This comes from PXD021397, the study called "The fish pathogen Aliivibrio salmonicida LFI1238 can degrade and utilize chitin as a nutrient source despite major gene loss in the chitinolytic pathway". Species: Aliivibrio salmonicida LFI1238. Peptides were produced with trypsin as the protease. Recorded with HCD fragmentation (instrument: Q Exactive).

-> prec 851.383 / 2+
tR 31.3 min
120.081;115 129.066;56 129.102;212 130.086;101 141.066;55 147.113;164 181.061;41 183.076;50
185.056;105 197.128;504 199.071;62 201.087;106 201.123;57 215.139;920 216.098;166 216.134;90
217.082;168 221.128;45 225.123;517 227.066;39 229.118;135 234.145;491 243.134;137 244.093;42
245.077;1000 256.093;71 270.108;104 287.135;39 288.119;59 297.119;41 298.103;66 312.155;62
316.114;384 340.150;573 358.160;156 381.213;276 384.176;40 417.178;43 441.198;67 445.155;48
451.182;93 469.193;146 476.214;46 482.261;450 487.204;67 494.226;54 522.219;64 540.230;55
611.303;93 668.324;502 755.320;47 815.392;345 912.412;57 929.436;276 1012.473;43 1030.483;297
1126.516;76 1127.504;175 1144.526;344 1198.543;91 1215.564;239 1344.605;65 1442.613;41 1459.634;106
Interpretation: ELDEANTNFGETFSK
Posterior probability: 0.99
PTMs: none | Chemical formula: C73H108N18O29 | Theoretical neutral mass: 1700.7530 Da | Explained intensity: 86% | Cleavages seen: 13 of 14 | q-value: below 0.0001 | From protein: Cbb3-type cytochrome c oxidase subunit (VSAL_I1566, B6ELT3) | Protein positions: 120-134 | Protein's organism: Aliivibrio salmonicida | Stretches of unproven order: E1-L2
Labelled peaks: 120.081 (imm F), 129.102 (y1-H2O+), 130.086 (y1-NH3+), 147.113 (y1+), 183.076 (internal EA-H2O), 201.087 (internal EA), 201.123 (internal LD-CO), 215.139 (a2+), 216.098 (internal NT), 216.134 (y2-H2O+), 217.082 (internal DE-CO), 225.123 (b2-H2O+), 227.066 (internal DE-H2O), 229.118 (internal LD), 234.145 (y2+), 243.134 (b2+), 245.077 (internal DE), 270.108 (internal GET-H2O), 287.135 (internal ANT), 288.119 (internal GET), 298.103 (internal DEA-H2O), 316.114 (internal DEA), 340.150 (b3-H2O+), 358.160 (b3+), 381.213 (y3+), 469.193 (b4-H2O+), 482.261 (y4+), 487.204 (b4+), 540.230 (b5-H2O+), 611.303 (y5+), 668.324 (y6+), 755.320 (b7-H2O+), 815.392 (y7+), 912.412 (y8-NH3+), 929.436 (y8+), 1012.473 (y9-H2O+), 1030.483 (y9+), 1126.516 (y10-H2O+), 1127.504 (y10-NH3+), 1144.526 (y10+), 1198.543 (y11-NH3+), 1215.564 (y11+), 1344.605 (y12+), 1442.613 (y13-NH3+), 1459.634 (y13+)